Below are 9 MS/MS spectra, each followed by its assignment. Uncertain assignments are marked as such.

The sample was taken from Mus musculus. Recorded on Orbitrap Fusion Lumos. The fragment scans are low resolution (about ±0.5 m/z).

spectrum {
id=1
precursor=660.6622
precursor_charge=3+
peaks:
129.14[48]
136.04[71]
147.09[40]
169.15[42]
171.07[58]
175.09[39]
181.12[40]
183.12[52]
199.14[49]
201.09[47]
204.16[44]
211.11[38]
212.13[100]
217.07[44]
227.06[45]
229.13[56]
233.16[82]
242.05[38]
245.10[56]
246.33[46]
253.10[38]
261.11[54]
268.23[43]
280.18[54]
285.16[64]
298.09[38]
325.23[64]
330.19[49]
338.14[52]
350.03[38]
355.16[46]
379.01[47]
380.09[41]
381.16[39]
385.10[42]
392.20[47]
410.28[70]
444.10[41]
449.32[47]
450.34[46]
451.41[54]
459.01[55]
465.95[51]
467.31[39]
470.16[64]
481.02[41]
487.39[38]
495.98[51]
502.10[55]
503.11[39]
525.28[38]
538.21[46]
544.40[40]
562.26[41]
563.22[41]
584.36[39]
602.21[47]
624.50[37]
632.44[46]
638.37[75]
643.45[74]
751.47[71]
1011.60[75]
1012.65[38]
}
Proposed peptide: unassigned

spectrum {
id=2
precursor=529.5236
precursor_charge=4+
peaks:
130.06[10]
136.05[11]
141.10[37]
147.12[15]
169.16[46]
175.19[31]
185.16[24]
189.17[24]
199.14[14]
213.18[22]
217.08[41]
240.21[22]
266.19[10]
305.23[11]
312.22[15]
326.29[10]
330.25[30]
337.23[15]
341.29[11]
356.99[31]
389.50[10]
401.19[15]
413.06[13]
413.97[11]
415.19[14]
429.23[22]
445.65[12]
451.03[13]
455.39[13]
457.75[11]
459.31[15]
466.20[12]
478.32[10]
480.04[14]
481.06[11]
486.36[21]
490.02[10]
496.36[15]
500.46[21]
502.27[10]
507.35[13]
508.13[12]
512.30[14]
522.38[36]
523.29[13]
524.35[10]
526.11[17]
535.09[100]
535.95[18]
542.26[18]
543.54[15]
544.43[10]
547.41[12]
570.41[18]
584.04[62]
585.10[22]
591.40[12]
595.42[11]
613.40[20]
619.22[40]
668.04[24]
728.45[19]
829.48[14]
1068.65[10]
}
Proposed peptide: SELVLAPAPAPAATHS[+79.9663]PLHR
Posterior probability: 95%
Chemical formula: C91H148N27O29P
Intensity explained: 50%
Protein: Sphingosine kinase 2 (Sphk2, Q9JIA7)
Order not fixed by the main ion series: S1-E2, P7-A8, P11-S16
Peaks accounted for: 175.19 = y1+ +R; 312.22 = y2+ +H; 213.18 = y3++ +L; 522.38 = y4+ +P; 584.04 = y10++; 619.22 = y11++ +A; 668.04 = y12++ +P; 217.08 = b2+ +SE; 330.25 = b3+ +L; 429.23 = b4+ +V; 542.26 = b5+ +L; 613.40 = b6+ +A; 591.40 = y5-H3PO4+; 728.45 = y6-H3PO4+; 829.48 = y7-H3PO4+; 1068.65 = y10-H3PO4+; 356.99 = y10-H3PO4+++; 570.41 = y11-H3PO4++; 199.14 = b2-H2O+; 189.17 = a2+; 535.09 = y10-H3PO4++ or y9++; 523.29 = y4+ iso1

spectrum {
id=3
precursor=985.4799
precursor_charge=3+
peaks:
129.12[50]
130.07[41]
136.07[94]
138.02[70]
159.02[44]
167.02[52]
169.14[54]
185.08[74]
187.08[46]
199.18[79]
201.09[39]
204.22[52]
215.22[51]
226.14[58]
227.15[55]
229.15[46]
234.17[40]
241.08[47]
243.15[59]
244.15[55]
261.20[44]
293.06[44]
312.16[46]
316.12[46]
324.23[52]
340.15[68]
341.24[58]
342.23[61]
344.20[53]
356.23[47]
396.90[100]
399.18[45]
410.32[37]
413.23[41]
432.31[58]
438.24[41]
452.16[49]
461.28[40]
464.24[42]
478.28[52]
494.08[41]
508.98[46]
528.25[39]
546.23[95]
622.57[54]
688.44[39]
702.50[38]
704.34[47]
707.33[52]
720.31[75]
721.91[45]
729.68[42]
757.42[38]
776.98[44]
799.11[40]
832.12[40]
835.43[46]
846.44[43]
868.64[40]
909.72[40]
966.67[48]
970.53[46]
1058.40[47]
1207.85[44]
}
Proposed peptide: unassigned

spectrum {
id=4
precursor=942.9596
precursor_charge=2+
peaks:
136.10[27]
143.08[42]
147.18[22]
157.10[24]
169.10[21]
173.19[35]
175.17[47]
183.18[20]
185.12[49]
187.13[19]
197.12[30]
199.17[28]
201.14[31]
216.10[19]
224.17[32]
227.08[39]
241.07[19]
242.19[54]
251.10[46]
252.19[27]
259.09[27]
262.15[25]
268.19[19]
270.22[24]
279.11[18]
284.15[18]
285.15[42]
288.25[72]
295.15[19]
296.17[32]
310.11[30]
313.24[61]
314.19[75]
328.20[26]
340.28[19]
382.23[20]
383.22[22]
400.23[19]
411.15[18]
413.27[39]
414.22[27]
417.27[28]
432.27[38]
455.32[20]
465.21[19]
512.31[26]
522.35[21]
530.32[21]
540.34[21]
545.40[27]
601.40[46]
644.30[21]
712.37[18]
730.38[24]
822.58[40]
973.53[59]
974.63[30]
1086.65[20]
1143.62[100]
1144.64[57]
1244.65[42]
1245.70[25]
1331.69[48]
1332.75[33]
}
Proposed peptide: AAVPSGASTGIY[+79.9663]EALELR
Posterior probability: 99%
Chemical formula: C79H130N21O30P
Intensity explained: 47%
Order not fixed by the main ion series: P4-A7, Y12-E13
Peaks accounted for: 175.17 = y1+ +R; 288.25 = y2+ +L; 417.27 = y3+ +E; 530.32 = y4+ +L; 601.40 = y5+ +A; 973.53 = y7+ +Y[+79.9663]E; 1086.65 = y8+ +I; 1143.62 = y9+ +G; 1244.65 = y10+ +T; 1331.69 = y11+ +S; 822.58 = y15++; 143.08 = b2+ +AA; 242.19 = b3+ +V; 157.10 = y1-H2O+; 270.22 = y2-H2O+; 400.23 = y3-NH3+; 512.31 = y4-H2O+; 712.37 = y6-H2O+; 224.17 = b3-H2O+; 465.21 = b6-H2O+; 455.32 = a6+; 730.38 = y6+ or y13++; 974.63 = y7+ iso1; 1144.64 = y9+ iso1; 1245.70 = y10+ iso1; 1332.75 = y11+ iso1

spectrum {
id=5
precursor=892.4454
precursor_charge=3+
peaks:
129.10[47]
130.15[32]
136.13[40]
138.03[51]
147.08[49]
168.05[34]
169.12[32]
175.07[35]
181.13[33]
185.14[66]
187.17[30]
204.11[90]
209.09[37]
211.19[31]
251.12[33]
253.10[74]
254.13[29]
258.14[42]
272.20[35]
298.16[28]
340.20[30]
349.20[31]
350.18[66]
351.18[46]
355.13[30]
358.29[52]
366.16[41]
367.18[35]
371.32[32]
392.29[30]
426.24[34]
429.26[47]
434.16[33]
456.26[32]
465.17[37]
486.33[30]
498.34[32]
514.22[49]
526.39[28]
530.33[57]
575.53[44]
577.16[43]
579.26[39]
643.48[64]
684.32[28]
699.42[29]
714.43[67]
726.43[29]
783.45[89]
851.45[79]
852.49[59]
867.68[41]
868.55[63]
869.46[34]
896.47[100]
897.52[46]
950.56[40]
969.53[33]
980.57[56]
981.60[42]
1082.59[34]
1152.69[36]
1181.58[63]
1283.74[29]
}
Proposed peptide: VIHDNFGIVEGLMTTVHAITAT[+79.9663]QK
Posterior probability: 95%
Chemical formula: C115H188N31O38PS
Intensity explained: 37%
Protein: Glyceraldehyde-3-phosphate dehydrogenase (Gapdh, P16858)
Order not fixed by the main ion series: V1-H3, E10-G11, L12-A18, I19-A21, T22-Q23
Peaks accounted for: 147.08 = y1+ +K; 456.26 = y3+ +T[+79.9663]Q; 371.32 = y6++ +ITA; 350.18 = b3+ +VIH; 465.17 = b4+ +D; 579.26 = b5+ +N; 726.43 = b6+ +F; 783.45 = b7+ +G; 392.29 = b7++; 896.47 = b8+ +I; 498.34 = b9++ +V; 1181.58 = b11+ +EG; 129.10 = y1-H2O+; 429.26 = y4-H3PO4+; 714.43 = y7-H3PO4+; 851.45 = y8-H3PO4+; 950.56 = y9-H3PO4+; 526.39 = y10-H3PO4++; 1283.74 = y12-H3PO4+; 185.14 = a2+; 897.52 = b8+ iso1

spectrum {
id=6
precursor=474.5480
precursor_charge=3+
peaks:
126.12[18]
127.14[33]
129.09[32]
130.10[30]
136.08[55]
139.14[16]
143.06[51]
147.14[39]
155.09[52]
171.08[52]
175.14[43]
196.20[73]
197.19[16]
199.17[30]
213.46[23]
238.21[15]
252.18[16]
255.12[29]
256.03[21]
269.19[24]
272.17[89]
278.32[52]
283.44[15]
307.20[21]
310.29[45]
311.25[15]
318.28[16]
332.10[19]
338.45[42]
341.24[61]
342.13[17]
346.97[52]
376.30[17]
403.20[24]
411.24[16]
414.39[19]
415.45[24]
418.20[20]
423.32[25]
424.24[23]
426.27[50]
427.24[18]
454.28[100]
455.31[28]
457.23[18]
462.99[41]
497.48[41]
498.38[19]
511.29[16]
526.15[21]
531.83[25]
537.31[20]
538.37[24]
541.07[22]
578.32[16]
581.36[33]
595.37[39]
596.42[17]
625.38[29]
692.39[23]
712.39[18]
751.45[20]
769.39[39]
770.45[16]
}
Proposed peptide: RDS[+79.9663]LTGSSDLYK
Posterior probability: 90%
Competing matches: RDSLT[+79.9663]GSSDLYK (confidence 5%)
The doubt is over which residue is modified.
Chemical formula: C56H93N16O25P
Intensity explained: 38%
Protein: Pumilio homolog 1 (Pum1, Q80U78)
Order not fixed by the main ion series: R1-D2, S3-T5
Peaks accounted for (first sequence): 147.14 = y1+ +K; 310.29 = y2+ +Y; 423.32 = y3+ +L; 538.37 = y4+ +D; 625.38 = y5+ +S; 712.39 = y6+ +S; 769.39 = y7+ +G; 272.17 = b2+ +RD; 255.12 = b2-NH3+; 341.24 = b3-H3PO4+; 171.08 = b3-H3PO4++; 454.28 = b4-H3PO4+; 278.32 = b5-H3PO4++; 411.24 = a3+; 129.09 = a1+ or y1-H2O+; 136.08 = immonium Y; 455.31 = b4-H3PO4+ iso1; 770.45 = y7+ iso1

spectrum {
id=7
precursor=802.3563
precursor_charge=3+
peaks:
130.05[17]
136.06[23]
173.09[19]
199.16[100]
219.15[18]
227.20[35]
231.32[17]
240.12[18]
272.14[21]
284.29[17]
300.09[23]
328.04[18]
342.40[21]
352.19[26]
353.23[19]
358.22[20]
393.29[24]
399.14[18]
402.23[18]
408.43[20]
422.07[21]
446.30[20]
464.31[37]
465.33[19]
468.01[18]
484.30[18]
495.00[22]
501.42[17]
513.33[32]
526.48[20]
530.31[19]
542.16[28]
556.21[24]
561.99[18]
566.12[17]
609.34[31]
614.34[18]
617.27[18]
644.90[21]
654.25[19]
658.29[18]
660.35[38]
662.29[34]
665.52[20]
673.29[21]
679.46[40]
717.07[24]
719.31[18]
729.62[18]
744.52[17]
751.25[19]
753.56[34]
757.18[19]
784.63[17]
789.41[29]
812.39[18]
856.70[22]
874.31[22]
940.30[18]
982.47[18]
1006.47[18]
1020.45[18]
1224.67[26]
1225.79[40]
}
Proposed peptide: no reliable match

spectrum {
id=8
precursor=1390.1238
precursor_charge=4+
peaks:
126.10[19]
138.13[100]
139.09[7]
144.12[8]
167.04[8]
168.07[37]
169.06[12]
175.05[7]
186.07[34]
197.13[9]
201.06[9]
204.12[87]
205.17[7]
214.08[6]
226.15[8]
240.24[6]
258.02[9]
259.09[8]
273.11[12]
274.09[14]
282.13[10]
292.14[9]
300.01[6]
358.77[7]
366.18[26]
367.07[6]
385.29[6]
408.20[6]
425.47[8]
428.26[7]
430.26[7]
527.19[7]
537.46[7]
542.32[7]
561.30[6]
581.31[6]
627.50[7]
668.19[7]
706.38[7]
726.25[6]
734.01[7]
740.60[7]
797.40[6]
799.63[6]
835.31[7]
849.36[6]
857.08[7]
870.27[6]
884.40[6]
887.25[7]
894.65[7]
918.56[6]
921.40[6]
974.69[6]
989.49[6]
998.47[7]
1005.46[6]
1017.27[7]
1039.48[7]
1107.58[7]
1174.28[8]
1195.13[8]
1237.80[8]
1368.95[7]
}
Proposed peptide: no reliable match

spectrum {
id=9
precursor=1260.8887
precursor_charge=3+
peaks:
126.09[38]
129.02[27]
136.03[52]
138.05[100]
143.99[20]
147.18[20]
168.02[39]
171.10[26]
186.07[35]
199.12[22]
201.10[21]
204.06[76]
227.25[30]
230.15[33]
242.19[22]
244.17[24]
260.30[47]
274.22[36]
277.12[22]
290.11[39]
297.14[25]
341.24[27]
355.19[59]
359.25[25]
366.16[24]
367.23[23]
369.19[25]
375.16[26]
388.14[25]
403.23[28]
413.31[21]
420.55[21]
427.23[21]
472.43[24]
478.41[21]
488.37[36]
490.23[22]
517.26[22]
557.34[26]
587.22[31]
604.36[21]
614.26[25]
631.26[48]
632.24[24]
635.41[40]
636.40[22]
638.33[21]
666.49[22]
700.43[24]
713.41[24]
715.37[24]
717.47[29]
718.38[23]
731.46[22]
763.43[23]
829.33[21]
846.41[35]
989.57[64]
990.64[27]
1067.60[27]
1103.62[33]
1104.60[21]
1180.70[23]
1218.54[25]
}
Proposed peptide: no reliable match